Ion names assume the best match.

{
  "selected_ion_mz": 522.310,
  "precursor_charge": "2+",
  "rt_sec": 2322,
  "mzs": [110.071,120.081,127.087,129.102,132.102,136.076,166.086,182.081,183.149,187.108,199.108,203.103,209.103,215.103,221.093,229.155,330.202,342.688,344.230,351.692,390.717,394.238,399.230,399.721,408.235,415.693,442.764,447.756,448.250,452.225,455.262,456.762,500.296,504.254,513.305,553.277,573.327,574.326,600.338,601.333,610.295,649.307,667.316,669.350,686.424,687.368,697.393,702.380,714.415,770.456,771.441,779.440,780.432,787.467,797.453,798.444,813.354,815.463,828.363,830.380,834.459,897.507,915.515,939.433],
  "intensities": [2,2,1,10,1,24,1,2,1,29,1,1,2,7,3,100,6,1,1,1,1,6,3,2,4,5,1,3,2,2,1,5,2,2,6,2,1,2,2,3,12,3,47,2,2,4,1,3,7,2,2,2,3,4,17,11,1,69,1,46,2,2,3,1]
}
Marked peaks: 132.102 y1+ +L, 229.155 y2+ +P, 330.202 y3+ +T, 915.515 y8+, 344.230 b3+ +KSK, 601.333 b5+ +EQ, 714.415 b6+ +L, 815.463 b7+ +T, 408.235 b7++, 456.762 b8++ +P, 897.507 y8-H2O+, 199.108 b2-NH3+, 455.262 b4-H2O+, 697.393 b6-NH3+, 797.453 b7-H2O+, 798.444 b7-NH3+, 399.230 b7-H2O++, 399.721 b7-NH3++, 447.756 b8-H2O++, 448.250 b8-NH3++, 686.424 a6+, 787.467 a7+, 513.305 p-H2O++
Best hit: KSKEQLTPL
Assignment confidence: secure
Matched intensity: 50%; Bonds covered: 6 of 8; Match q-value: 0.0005; Source protein: Apolipoprotein A-II (APOA2, P02652); Protein's organism: Homo sapiens; Measured neutral mass: 1042.605 Da; Order taken from the database: S2-K3, E4-Q5
Another precursor seems to contribute: DVYGGTNRY/2 at m/z 522.74, with 182.081 y1+, 215.103 b2+, 452.225 y3+, 553.277 y4+, 610.295 y5+, 667.316 y6+, 830.380 y7+

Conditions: organism=Homo sapiens. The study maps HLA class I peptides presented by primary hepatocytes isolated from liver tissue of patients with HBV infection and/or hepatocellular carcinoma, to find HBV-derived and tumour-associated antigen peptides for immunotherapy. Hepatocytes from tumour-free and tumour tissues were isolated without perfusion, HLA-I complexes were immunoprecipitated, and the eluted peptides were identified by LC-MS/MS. Conditions of this sample: extract: HLA-I bound peptides (immunoprecipitation). No protease step here; the peptides were measured undigested. Precursors were fragmented using HCD; instrument: Orbitrap Fusion Lumos.